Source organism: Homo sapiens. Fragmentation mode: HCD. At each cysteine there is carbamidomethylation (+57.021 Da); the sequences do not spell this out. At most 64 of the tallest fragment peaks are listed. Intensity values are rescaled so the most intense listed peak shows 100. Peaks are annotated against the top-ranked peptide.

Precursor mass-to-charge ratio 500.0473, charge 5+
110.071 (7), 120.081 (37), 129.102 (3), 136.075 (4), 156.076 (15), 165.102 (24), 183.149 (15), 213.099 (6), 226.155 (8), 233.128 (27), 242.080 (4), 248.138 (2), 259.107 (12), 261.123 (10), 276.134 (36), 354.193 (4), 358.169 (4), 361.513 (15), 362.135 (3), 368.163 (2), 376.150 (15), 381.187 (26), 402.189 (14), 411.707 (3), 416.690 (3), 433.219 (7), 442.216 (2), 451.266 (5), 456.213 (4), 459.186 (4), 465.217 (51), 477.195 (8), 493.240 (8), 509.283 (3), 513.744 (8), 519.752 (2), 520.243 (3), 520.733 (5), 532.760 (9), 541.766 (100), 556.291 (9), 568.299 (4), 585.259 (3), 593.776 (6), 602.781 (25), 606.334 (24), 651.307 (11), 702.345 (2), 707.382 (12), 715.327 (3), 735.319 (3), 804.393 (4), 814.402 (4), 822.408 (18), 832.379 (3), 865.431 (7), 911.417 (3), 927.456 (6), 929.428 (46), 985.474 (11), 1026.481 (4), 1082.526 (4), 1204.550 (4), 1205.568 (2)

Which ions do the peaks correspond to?
y(1) (156.076), y(2) (213.099), y(4) (381.187), y(5) (509.283), y(6) (606.334), y(7) (707.382), y(7)++ (354.193), y(8) (822.408), y(8)++ (411.707), y(9) (985.474), y(9)++ (493.240), y(10) (1082.526), y(10)++ (541.766), y(10)+++ (361.513), b(2) (276.134), b(10) (1204.550), b(10)++ (602.781), b(10)+++ (402.189), b(11)++ (651.307), y(8)-H2O (804.393), y(10)-H2O++ (532.760), b(2)-NH3 (259.107), b(10)-H2O++ (593.776), a(2) (248.138), int. PK (226.155), int. PY-CO (233.128), int. PY (261.123), int. M[Oxidation]VD (362.135), int. PYD (376.150), int. PKPAG (451.266), int. M[Oxidation]VDP (459.186), int. PYDT (477.195), int. PPHVH (568.299), int. PYDTPK (702.345), imm(H) (110.071), imm(F) (120.081), imm(Y) (136.075)

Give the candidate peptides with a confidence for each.
- FQPPHVHM[Oxidation]VDPIPYDTPKPAGH 99%

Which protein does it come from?
Metallophosphoesterase MPPED2 (MPPED2, Q15777), residues 36 to 57.